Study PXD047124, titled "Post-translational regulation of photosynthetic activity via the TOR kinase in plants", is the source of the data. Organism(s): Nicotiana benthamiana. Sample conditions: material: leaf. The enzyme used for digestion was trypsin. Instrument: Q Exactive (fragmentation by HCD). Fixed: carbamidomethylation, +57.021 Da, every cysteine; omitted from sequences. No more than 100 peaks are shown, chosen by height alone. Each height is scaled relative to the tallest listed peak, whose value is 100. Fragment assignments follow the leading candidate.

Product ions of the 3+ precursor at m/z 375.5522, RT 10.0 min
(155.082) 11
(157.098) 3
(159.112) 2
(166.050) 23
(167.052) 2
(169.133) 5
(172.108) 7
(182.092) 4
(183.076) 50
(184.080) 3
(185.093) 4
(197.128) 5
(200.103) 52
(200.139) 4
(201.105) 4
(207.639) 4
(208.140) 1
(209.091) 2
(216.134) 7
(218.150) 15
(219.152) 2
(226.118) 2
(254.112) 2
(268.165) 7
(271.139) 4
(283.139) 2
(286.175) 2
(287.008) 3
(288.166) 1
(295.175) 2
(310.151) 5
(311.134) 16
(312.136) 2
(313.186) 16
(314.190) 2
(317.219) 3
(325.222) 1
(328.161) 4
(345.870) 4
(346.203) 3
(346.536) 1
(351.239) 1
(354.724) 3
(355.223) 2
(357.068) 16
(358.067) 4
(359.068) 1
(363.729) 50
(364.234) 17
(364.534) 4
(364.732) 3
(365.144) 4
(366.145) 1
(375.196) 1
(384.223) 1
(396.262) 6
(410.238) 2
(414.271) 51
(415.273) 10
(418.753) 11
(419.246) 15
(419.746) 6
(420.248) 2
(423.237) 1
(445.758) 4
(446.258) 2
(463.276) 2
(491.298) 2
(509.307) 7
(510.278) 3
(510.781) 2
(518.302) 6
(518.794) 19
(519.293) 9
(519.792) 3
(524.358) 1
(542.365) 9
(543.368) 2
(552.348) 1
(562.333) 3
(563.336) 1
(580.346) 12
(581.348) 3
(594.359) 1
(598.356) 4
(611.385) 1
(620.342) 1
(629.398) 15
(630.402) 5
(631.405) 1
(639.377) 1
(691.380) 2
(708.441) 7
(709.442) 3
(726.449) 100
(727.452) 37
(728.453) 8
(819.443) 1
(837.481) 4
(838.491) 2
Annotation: no assignments
Rank 1: no peptide assigned
Observed mass: 1123.635 Da